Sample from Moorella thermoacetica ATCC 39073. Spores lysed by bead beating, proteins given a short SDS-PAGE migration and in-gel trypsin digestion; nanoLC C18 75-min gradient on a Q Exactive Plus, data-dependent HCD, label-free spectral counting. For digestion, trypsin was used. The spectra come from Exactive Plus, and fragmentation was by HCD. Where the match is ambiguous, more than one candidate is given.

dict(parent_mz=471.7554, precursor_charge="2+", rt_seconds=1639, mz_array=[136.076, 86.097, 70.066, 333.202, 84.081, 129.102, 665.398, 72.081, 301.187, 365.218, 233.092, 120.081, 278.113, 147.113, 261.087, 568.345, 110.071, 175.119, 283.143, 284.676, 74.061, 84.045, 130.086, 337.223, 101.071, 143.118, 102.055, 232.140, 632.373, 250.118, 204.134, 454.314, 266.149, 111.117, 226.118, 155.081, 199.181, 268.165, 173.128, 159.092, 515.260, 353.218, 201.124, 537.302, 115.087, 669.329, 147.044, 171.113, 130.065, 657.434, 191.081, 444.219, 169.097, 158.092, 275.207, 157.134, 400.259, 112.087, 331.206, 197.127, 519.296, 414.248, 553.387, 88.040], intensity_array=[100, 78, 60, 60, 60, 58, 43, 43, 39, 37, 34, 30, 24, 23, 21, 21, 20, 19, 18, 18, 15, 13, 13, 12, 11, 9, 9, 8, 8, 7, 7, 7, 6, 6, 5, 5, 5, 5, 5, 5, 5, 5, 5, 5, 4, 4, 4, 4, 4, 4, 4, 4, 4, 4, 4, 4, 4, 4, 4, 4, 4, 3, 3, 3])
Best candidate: YNPPAVPGK (0.99)
Calculated monoisotopic mass: 941.4971 Da
Precursor mass error: -0.9 ppm
Explained intensity: 64%
Backbone bonds with an ion: 6 of 8
Precursor neutral mass: 941.496 Da
Marked peaks:
y_1	147.11
y_2	204.13
y_3	301.19
y_4	400.26
y_6	568.35
y_6(2+)	284.68
y_7	665.40
y_7(2+)	333.20
b_2	278.11
y_1-H2O	129.10
y_1-NH3	130.09
b_2-NH3	261.09
a_2	250.12
int AV-CO	143.12
int PG	155.08
int PA	169.10
int AV	171.11
int VP	197.13
int PPA	266.15
int PAV	268.17
int PPAV	365.22
int PPAVPG	519.30
immonium P	70.07
immonium V	72.08
immonium K-NH3	84.08
immonium Y	136.08